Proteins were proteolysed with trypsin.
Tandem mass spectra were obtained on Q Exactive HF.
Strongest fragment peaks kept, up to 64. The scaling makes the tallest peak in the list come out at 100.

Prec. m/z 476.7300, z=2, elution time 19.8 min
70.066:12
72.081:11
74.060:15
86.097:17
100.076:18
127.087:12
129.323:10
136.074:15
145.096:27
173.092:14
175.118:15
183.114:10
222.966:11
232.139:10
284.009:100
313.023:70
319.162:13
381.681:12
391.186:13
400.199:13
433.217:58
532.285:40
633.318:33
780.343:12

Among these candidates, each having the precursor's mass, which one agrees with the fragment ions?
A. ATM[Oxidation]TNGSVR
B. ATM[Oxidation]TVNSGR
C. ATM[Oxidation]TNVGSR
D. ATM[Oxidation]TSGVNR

Answer: B (ATM[Oxidation]TVNSGR).

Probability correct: 99%
What each peak is:
- 175.118: y1
- 232.139: y2
- 433.217: y4
- 532.285: y5
- 173.092: b2
- 381.681: y7-18^2
- 145.096: a2
- 72.081: Imm-V
- 74.060: Imm-T